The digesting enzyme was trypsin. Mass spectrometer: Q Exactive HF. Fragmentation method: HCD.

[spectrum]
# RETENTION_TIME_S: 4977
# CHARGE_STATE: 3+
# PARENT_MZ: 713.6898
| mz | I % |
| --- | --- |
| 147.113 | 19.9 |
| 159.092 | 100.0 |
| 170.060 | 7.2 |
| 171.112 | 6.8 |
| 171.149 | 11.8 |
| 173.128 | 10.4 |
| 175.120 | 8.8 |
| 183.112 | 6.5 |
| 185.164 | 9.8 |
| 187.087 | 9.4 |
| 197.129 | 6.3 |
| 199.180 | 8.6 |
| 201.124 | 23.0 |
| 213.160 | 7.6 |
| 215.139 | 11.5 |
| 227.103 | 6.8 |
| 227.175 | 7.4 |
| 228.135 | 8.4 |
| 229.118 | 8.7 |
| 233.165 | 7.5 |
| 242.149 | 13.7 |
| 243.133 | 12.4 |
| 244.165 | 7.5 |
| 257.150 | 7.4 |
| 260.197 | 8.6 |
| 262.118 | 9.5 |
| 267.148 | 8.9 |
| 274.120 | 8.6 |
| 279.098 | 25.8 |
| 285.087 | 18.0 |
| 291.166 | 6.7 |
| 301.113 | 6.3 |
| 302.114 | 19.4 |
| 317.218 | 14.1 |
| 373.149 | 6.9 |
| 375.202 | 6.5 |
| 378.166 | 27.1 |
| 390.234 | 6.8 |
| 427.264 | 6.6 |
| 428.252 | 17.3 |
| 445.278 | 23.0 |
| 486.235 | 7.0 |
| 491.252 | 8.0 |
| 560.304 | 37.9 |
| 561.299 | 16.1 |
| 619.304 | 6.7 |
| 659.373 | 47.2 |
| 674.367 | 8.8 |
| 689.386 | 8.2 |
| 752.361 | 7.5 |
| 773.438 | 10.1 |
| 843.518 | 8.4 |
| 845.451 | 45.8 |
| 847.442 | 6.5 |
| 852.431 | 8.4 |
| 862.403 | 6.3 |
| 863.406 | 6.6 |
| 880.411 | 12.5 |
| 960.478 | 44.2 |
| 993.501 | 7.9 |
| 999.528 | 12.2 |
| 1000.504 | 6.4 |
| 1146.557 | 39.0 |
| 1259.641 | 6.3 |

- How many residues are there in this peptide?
  Peptide length = 18 residues.

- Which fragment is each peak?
  y1 +K 147.11 | y2 +L 260.20 | y3 +G 317.22 | y4 +Q 445.28 | y5 +D 560.30 | y6 +V 659.37 | y7 +W 845.45 | y8 +D 960.48 | y9 +W 1146.56 | y10 +I 1259.64 | b2 +YD 279.10 | b3 +V 378.17 | b4 +L 491.25 | b5 +Q 619.30 | b8 +GGF 880.41 | b9 +I 993.50 | y4-18 427.26 | y4-17 428.25 | y13-17^2 752.36 | b8-18 862.40 | a8 852.43 | int. GL 171.11 | int. VL-28 185.16 | int. VL 213.16 | int. LQ 242.15 | int. GGF 262.12 | int. WD-28 274.12 | int. DQG 301.11 | int. WD 302.11 | int. GGFI 375.20 | Imm-W 159.09 | b8-18 M+1 863.41

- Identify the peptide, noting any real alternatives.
  YDVLQGGFIWDWVDQGLK (99%)

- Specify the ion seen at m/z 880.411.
  Identity of m/z 880.411: b8 - the first 8 residues (YDVLQGGF), charge 1+.

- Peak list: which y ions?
  y1, y2, y3, y4, y5, y6, y7, y8, y9 and y10.

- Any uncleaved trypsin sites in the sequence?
  Zero.